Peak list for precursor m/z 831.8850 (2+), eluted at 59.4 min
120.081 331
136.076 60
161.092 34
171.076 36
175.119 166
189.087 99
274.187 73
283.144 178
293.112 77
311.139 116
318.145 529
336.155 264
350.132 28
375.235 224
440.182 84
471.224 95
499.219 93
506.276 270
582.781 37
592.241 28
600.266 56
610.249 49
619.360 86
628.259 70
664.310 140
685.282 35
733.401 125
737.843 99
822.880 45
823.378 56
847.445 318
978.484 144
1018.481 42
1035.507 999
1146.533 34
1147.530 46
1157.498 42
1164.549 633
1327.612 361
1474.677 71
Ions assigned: {"1035.507": "y9", "1164.549": "y10", "318.145": "b3-H2O", "1327.612": "y11", "120.081": "immonium F", "847.445": "y7", "506.276": "y4", "336.155": "b3", "375.235": "y3", "283.144": "internal-FY-CO", "175.119": "y1", "978.484": "y8", "664.310": "y11++", "733.401": "y6", "311.139": "internal-FY", "737.843": "y12++", "189.087": "b2", "471.224": "a4", "499.219": "b4", "619.360": "y5", "440.182": "internal-FYE", "293.112": "internal-YE", "274.187": "y2", "1474.677": "y12", "628.259": "b5", "136.076": "immonium Y", "823.378": "p-NH3++", "600.266": "a5", "610.249": "b5-H2O", "1147.530": "y10-NH3", "822.880": "p-H2O++", "1157.498": "b10", "1018.481": "y9-NH3", "582.781": "y10++", "171.076": "b2-H2O", "685.282": "b6", "161.092": "a2", "1146.533": "y10-H2O", "350.132": "internal-YEG"}
Shortlist: {"STFYEGMNNIMTVR": "99%"}
PTMs: none
Molecular formula: C71H111N19O23S2
Calculated monoisotopic mass: 1661.7542 Da
Share of listed intensity explained: 100%
Cleavages seen: 12 of 13
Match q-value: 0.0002
From protein: Pre-mRNA-splicing factor cwf3 (cwf3, Q9P7R9)
Precursor neutral mass: 1661.755 Da

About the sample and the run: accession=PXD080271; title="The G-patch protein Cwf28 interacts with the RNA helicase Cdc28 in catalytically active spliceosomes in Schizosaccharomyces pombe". The origin of the sample is Schizosaccharomyces pombe. Proteolysis was carried out with trypsin. Instrument and fragmentation method: LTQ Orbitrap Elite, HCD.